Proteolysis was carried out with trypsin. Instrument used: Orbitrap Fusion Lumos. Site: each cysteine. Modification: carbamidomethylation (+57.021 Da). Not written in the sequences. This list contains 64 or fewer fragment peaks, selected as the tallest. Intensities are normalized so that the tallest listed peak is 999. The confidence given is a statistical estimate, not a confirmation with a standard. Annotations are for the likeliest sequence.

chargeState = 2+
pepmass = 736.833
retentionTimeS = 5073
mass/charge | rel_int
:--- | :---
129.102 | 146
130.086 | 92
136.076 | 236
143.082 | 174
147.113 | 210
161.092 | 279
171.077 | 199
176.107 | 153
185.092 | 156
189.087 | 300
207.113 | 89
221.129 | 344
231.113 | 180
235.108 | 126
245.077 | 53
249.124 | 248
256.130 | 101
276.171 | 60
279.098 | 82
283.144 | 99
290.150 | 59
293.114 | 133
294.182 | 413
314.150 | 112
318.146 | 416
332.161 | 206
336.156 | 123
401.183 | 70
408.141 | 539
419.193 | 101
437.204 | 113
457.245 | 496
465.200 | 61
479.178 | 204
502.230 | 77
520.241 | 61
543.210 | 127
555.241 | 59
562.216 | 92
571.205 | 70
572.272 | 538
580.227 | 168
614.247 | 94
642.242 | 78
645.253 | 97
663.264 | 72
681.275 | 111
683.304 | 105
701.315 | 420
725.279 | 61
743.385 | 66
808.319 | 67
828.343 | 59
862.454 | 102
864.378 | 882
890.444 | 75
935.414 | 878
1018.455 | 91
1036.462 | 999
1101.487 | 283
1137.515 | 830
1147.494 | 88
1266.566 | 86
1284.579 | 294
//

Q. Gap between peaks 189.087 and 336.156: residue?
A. The spacing of 147.069 matches phenylalanine (F), whose residue mass is 147.068.

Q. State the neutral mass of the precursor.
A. With 1.00728 as the proton mass, (m/z − 1.00728) × 2 = 1471.651 Da.

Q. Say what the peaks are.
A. 129.102 y1-H2O; 130.086 y1-NH3; 136.076 imm(Y); 147.113 y1; 161.092 a2; 171.077 b2-H2O; 189.087 b2; 207.113 int. AY-CO; 221.129 int. TF-CO; 231.113 int. TF-H2O; 235.108 int. AY; 245.077 int. ED; 249.124 int. TF; 276.171 y2-H2O; 279.098 int. DY; 293.114 int. YE; 294.182 y2; 318.146 b3-H2O; 336.156 b3; 408.141 int. YED; 419.193 b4-H2O; 437.204 b4; 457.245 y3; 465.200 int. TAYE; 479.178 int. AYED; 520.241 b5-H2O; 555.241 y4-NH3; 571.205 int. YEDY; 572.272 y4; 683.304 y5-H2O; 701.315 y5; 864.378 y6; 935.414 y7; 1018.455 y8-H2O; 1036.462 y8; 1137.515 y9; 1266.566 y10-H2O; 1284.579 y10

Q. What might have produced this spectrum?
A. STFTTAYEDYFK (confident, 99%)

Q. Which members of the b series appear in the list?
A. b2, b3 and b4.

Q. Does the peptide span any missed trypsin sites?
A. There are none.

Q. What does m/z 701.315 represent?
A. The ion y5 accounts for m/z 701.315: the last 5 residues (EDYFK), charge 1+.

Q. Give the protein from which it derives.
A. Serpin domain-containing protein (g.41114, A0A1B6GFX2, Cuerna arida), residues 208 to 219; the same sequence is also encoded elsewhere (other genes: 2).